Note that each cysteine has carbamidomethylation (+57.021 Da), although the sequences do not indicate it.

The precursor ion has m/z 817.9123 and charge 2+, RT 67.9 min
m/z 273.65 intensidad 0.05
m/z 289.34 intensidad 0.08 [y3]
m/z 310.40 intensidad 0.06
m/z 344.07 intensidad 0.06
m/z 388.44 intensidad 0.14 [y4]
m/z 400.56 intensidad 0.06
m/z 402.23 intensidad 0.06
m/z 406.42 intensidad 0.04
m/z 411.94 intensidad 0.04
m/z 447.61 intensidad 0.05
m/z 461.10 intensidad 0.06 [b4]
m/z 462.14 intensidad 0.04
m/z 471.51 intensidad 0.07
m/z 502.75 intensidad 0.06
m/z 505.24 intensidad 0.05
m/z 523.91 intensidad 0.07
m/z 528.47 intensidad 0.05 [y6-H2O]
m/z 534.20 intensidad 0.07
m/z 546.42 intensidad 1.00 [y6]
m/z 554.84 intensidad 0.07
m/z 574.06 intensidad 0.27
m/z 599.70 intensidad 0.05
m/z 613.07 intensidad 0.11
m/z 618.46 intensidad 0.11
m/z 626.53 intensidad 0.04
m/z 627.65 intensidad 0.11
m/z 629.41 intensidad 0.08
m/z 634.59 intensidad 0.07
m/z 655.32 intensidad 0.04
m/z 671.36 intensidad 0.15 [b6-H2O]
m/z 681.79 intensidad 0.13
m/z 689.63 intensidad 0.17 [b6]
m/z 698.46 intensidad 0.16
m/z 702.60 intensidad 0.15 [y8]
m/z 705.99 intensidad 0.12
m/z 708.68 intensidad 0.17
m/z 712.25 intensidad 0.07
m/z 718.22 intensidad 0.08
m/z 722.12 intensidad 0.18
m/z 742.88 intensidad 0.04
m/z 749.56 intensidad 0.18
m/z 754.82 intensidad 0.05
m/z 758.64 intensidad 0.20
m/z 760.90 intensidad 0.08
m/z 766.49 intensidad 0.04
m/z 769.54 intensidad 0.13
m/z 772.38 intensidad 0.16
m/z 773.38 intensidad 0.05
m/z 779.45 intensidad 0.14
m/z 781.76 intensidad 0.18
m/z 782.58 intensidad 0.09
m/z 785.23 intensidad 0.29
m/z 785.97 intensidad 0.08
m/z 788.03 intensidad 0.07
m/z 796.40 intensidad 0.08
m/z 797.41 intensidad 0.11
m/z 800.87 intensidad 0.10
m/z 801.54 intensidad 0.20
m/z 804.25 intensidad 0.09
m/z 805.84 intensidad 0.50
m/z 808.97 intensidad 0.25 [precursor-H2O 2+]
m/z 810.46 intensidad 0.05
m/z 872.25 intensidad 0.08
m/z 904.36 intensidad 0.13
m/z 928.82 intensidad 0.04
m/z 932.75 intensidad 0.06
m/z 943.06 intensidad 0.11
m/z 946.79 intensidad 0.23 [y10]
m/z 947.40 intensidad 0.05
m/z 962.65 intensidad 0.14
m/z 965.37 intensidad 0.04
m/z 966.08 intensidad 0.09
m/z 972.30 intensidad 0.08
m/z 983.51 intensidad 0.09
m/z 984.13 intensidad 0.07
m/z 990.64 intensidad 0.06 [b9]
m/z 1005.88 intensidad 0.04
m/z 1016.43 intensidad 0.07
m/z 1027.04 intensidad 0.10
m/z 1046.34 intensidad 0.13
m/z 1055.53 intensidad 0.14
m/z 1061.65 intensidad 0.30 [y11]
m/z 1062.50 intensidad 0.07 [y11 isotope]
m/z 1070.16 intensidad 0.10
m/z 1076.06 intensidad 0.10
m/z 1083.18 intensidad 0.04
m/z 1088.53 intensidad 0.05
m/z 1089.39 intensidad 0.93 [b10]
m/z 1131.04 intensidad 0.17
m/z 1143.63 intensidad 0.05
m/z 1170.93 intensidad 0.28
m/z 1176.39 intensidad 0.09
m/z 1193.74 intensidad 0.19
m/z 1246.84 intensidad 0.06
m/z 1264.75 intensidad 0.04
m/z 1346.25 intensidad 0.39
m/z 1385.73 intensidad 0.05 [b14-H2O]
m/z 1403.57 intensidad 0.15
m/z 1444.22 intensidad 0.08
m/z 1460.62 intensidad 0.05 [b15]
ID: [+27.9949]-VFDALDPFGVSAVGGR
Probability: 0.90
Next best: -
Modifications: formylation on the N-terminus | Backbone bonds with an ion: 9 of 15 | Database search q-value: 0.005 | Precursor neutral mass: 1633.810 Da

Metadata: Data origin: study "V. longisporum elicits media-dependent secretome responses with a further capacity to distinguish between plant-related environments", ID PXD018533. The origin of the sample is Verticillium longisporum. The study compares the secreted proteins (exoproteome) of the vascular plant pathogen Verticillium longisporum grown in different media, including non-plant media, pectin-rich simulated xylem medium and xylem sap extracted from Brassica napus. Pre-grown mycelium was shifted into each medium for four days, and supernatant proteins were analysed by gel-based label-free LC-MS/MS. Recorded for this sample: strain: Vl43; material: culture supernatant (exoproteome); medium: simulated xylem medium; time: 4 days in test medium after 4 days pre-culture. Enzyme: trypsin. The mass spectrometer used was LTQ Orbitrap Velos, with CID as the fragmentation method. Low-resolution MS/MS; allow 0.5 m/z on fragment masses.